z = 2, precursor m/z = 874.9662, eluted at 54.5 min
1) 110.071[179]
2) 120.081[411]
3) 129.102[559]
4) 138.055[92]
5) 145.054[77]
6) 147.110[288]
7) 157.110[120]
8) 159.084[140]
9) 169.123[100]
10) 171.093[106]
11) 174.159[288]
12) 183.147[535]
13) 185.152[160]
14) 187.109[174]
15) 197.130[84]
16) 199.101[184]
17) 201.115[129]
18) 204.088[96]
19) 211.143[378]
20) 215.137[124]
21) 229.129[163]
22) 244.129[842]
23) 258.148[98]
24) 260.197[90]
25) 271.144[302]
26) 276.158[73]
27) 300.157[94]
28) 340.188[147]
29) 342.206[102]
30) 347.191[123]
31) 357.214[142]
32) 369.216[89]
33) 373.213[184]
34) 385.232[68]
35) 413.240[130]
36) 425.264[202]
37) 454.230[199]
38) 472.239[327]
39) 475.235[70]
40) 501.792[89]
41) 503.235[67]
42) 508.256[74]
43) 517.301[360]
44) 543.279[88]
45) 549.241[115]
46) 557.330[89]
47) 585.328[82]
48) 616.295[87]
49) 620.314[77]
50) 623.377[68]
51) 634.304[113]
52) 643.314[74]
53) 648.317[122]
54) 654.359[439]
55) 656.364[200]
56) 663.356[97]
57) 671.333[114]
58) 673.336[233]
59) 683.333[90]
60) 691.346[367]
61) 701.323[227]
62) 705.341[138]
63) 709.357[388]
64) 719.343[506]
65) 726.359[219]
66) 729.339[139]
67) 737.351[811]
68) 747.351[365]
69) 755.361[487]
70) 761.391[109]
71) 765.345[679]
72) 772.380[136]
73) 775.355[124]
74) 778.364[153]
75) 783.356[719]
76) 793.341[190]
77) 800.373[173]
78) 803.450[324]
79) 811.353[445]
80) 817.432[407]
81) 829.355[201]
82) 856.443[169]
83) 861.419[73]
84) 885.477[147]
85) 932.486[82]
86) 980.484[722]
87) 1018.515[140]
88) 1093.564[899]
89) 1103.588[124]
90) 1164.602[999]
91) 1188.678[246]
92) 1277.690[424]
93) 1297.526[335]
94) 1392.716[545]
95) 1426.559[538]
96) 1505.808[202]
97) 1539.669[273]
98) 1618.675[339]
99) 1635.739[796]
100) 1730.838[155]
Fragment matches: y2+ +EK (276.16) | y3+ +A (347.19) | y5+ +GL (517.30) | y6+ +H (654.36) | y7+ +Y (817.43) | y8+ +Y (980.48) | y9+ +L (1093.56) | y10+ +A (1164.60) | y11+ +L (1277.69) | y12+ +D (1392.72) | y13+ +L (1505.81) | b3+ +SGV (244.13) | b4+ +L (357.21) | b5+ +D (472.24) | b6+ +L (585.33) | b7+ +A (656.36) | y1-H2O+ (129.10) | y2-H2O+ (258.15) | b5-H2O+ (454.23) | a6+ (557.33) | int DLA (300.16) | int LDLA (413.24) | imm H (110.07)
Best match: SGVLDLALYYHGLAEK 99%
PTMs: none; Elemental formula: C81H125N19O24; Precursor error: +1.9 ppm; Matched intensity: 33%; Cleavages seen: 11 of 15; Residues whose order the peaks leave open: S1-V3, G12-L13, E15-K16

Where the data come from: The enzyme used for digestion was trypsin.